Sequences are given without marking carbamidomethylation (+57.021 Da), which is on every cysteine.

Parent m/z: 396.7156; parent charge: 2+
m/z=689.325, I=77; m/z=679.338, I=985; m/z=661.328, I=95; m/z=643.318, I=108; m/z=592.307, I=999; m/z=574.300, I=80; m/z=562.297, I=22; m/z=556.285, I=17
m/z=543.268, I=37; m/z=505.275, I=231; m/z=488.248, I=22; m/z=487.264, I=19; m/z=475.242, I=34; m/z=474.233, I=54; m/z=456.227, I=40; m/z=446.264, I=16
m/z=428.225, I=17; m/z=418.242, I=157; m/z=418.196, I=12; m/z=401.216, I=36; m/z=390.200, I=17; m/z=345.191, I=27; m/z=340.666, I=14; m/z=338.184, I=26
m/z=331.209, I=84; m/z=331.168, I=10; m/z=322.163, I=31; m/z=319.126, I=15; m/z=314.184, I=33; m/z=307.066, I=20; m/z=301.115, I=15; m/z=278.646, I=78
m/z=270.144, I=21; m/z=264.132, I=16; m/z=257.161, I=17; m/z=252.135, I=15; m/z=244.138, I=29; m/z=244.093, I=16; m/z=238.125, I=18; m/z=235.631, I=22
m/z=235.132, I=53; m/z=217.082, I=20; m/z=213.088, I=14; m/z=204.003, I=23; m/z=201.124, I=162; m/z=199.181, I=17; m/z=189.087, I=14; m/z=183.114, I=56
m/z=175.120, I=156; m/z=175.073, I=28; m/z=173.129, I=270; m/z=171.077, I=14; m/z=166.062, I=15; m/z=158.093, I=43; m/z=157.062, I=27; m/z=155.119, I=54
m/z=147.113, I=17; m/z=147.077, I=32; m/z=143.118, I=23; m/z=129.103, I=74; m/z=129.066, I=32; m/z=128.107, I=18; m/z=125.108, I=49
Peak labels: 175.120 y1, 331.209 y3, 418.242 y4, 505.275 y5, 592.307 y6, 679.338 y7, 201.124 b2, 158.093 y1-NH3, 257.161 y2-NH3, 314.184 y3-NH3, 401.216 y4-NH3, 487.264 y5-H2O, 488.248 y5-NH3, 244.138 y5-H2O^2, 574.300 y6-H2O, 661.328 y7-H2O, 331.168 y7-H2O^2, 183.114 b2-H2O, 270.144 b3-H2O, 173.129 a2, 147.077 int. SS-CO, 157.062 int. SS-H2O, 175.073 int. SS, 319.126 int. SSSG
Candidates:
1. LSSSSGVR (prob. 99%)
Mods: none | Elemental formula: C31H57N11O13 | Calculated mass: 791.4137 Da | Explained intensity: 75% | Backbone bonds with an ion: 6 of 7 | Source protein: Phosphoglucomutase-like protein 5 (PGM5, Q15124) | Protein's organism: Homo sapiens | Order taken from the database: G6-V7

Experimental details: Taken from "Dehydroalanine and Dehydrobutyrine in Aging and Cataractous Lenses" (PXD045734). The biological source of the sample is Homo sapiens. Conditions of this sample: material: lens fiber cells; extract: urea-insoluble fraction; lens region: outer nucleus. Enzyme used for proteolysis: trypsin. How were the spectra acquired? On Q Exactive, using HCD.